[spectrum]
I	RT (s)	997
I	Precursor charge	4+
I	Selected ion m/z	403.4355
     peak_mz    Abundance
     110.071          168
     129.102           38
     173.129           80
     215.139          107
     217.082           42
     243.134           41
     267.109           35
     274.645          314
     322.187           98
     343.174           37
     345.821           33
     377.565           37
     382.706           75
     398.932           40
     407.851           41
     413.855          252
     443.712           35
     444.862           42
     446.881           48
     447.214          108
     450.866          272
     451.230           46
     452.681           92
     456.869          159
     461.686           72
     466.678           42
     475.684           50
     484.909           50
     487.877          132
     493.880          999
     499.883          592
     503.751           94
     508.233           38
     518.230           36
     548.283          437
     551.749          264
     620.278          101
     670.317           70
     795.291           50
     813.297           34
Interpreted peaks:
322.187 y2
451.230 y3
548.283 y4
274.645 y4^2
343.174 y5^2
443.712 y7^2
508.233 y8^2
551.749 y9^2
620.278 y10^2
413.855 y10^3
456.869 y11^3
499.883 y12^3
243.134 b2
215.139 a2
398.932 precursor-18^4
217.082 int(SE)
267.109 int(EH)
110.071 immonium H
Sequence: LEEHSENSHPEFR
Probability correct: 99%
Calculated mass: 1609.7121 Da

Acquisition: Sample conditions: run type: standard. Fragmentation technique: HCD. Source: synthetic peptides.